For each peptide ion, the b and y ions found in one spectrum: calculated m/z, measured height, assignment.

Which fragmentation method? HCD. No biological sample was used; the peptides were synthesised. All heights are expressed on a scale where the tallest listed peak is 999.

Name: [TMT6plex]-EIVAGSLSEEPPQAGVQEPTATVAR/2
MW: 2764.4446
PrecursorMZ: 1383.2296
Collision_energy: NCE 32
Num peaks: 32
175.119 130 y1
246.156 60 y2
345.224 40 y3
359.213 330 b1
446.272 80 y4
472.297 490 b2
517.309 50 y5
571.365 649 b3
618.357 20 y6
642.402 500 b4
699.424 220 b5
715.410 569 y7
761.405 190 y15^2
786.456 320 b6
844.452 120 y8
899.540 270 b7
972.511 130 y9
986.572 200 b8
1071.579 40 y10
1115.615 280 b9
1128.601 200 y11
1199.638 150 y12
1244.657 999 b10
1327.696 20 y13
1341.710 70 b11
1424.749 90 y14
1521.802 719 y15
1566.821 30 b13
1637.858 30 b14
1650.845 90 y16
1779.887 30 y17
1866.919 50 y18

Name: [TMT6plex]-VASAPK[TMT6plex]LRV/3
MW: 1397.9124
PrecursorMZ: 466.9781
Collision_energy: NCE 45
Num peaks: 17
118.086 40 y1
274.187 80 y2
329.239 629 b1
372.768 20 y4^2
387.271 130 y3
400.276 609 b2
421.295 80 y5^2
456.813 50 y6^2
487.308 999 b3
500.329 60 y7^2
506.831 639 b6^2
535.848 340 y8^2
558.345 659 b4
563.373 160 b7^2
841.582 110 y5
999.651 50 y7
1070.688 110 y8

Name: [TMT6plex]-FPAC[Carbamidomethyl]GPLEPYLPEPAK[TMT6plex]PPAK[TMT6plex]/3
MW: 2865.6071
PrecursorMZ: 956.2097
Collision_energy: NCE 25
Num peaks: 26
376.276 42 y1
377.239 333 b1
499.842 42 y5^2
545.328 42 b3
583.887 958 y7^2
641.418 791 y4
696.934 916 y9^2
705.359 125 b4
753.476 166 y10^2
762.381 125 b5
883.534 541 y12^2
948.056 42 y13^2
972.517 83 b7
1053.124 83 y15^2
1081.635 83 y16^2
1101.560 624 b8
1113.605 999 b16^2
1161.650 42 y17^2
1162.132 42 b17^2
1166.766 250 y7
1245.695 500 y19^2
1246.177 458 b19^2
1361.676 125 b10
1392.861 416 y9
1474.760 250 b11
1700.856 166 b13

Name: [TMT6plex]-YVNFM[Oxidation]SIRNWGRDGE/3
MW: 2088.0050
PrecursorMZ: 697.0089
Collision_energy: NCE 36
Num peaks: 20
148.060 259 y1
205.082 148 y2
320.109 74 y3
393.234 407 b1
476.210 37 y4
492.302 333 b2
495.231 37 y8^2
533.231 333 y5
551.773 333 y9^2
595.289 185 y10^2
606.345 999 b3
628.837 37 b8^2
685.858 74 b9^2
719.311 333 y6
753.413 555 b4
778.898 37 b10^2
807.408 111 b11^2
833.354 370 y7
900.449 74 b5
987.481 37 b6

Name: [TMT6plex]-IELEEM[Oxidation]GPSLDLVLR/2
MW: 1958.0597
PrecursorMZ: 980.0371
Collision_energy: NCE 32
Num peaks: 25
175.119 380 y1
288.203 80 y2
343.254 480 b1
387.271 60 y3
472.297 589 b2
500.355 999 y4
585.381 290 b3
615.382 80 y5
714.424 430 b4
728.466 50 y6
843.466 480 b5
912.551 190 y8
969.573 350 y9
990.502 150 b6
1047.523 110 b7
1116.608 90 y10
1231.608 20 b9
1245.651 90 y11
1344.692 20 b10
1374.693 80 y12
1459.719 170 b11
1487.777 90 y13
1572.803 30 b12
1616.820 100 y14
1671.871 30 b13

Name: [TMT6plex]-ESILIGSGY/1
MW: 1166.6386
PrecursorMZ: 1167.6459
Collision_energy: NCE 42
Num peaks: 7
182.081 20 y1
239.103 20 y2
359.213 400 b1
446.245 999 b2
559.329 480 b3
672.413 180 b4
785.497 10 b5

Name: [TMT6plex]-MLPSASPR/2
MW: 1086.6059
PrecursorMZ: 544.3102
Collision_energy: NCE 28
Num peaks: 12
175.119 340 y1
272.172 185 y2
361.211 773 b1
430.241 41 y4
474.295 896 b2
517.273 41 y5
614.326 999 y6
658.380 82 b4
727.410 505 y7
729.417 299 b5
816.449 659 b6
913.501 31 b7

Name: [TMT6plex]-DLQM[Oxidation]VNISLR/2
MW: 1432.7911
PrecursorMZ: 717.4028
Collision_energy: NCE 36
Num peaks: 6
175.119 799 y1
345.197 999 b1
458.281 400 b2
586.340 799 b3
701.430 200 y6
733.375 200 b4

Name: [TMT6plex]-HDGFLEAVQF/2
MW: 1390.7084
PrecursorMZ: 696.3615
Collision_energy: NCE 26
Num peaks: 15
166.086 20 y1
294.145 190 y2
367.229 10 b1
393.213 30 y3
400.219 70 b5^2
464.740 350 b6^2
482.256 20 b2
500.258 999 b7^2
549.793 170 b8^2
613.822 100 b9^2
686.346 60 b4
799.430 60 b5
928.473 100 b6
999.510 190 b7
1098.578 280 b8

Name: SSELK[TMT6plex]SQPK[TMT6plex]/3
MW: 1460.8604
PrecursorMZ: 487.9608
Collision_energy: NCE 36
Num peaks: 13
175.071 80 b2
237.168 80 y2^2
304.114 90 b3
376.276 190 y1
387.732 30 b5^2
417.198 20 b4
473.328 999 y2
523.342 100 y5^2
579.884 50 y6^2
644.405 20 y7^2
688.419 90 y4
774.456 60 b5
861.488 20 b6

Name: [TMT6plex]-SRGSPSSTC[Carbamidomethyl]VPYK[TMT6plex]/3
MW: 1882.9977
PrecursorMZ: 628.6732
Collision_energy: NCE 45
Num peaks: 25
237.155 30 b2^2
265.666 40 b3^2
309.182 50 b4^2
317.202 50 b1
318.700 80 y3^2
357.708 10 b5^2
376.276 879 y1
401.224 80 b6^2
444.740 130 b7^2
473.303 40 b2
495.264 140 b8^2
539.339 709 y2
575.280 100 b9^2
617.357 40 b4
624.814 20 b10^2
636.392 999 y3
706.358 10 y11^2
735.460 50 y4
784.409 120 y12^2
801.442 50 b6
888.474 70 b7
895.491 20 y5
989.521 90 b8
996.539 10 y6
1149.552 50 b9

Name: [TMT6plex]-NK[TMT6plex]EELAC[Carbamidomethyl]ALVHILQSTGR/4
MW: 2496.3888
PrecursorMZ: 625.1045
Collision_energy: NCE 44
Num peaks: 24
175.119 290 y1
232.140 30 y2
333.188 40 y3
344.213 30 b1
351.239 30 b2^2
415.760 130 b3^2
420.220 130 y4
456.257 40 y8^2
480.282 669 b4^2
536.824 549 b5^2
548.279 180 y5
572.342 739 b6^2
652.358 999 b7^2
661.363 749 y6
687.876 749 b8^2
744.418 310 b9^2
774.447 500 y7
793.952 40 b10^2
911.506 300 y8
959.556 60 b4
1010.574 70 y9
1072.640 50 b5
1143.677 80 b6
1374.745 40 b8